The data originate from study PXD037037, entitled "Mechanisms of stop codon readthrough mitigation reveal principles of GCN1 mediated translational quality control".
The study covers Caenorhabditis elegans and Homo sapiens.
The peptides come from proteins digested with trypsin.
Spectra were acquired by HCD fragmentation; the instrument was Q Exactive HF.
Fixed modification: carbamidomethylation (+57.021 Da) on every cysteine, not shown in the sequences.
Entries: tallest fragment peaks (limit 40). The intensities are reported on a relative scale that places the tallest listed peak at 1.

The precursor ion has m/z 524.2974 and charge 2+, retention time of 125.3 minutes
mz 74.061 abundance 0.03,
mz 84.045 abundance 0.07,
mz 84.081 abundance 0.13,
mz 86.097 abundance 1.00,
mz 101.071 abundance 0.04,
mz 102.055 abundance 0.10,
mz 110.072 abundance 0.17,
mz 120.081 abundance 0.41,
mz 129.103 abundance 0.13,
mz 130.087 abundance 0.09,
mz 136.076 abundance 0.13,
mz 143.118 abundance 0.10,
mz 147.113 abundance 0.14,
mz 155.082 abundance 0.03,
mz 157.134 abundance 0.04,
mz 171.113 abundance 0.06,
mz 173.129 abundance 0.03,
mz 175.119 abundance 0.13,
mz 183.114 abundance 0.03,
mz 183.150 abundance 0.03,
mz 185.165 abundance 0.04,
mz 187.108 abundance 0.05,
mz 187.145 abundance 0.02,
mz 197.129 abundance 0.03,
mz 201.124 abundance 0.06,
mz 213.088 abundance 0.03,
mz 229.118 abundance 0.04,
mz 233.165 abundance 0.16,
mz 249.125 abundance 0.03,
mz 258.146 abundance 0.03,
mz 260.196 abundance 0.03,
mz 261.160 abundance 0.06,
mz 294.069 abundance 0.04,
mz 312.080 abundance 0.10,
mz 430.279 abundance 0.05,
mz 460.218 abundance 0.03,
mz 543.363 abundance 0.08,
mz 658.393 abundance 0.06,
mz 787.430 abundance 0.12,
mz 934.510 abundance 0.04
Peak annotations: 175.12 y1 +R | 430.28 y4 +AAL | 543.36 y5 +L | 658.39 y6 +D | 787.43 y7 +E | 934.51 y8 +F | 261.16 b2 +LF | 233.17 a2 | 201.12 internal DL-CO | 229.12 internal DL | 84.05 imm E-H2O | 86.10 imm L/I | 102.06 imm E | 120.08 imm F
Leading candidate: LFEDLAALR
Posterior probability: 99%
Modified residues: none | Calculated mass: 1046.5760 Da | Precursor mass error: +4.0 ppm | Bond coverage: 6 of 8 | Order not shown by the fragments: A6-L8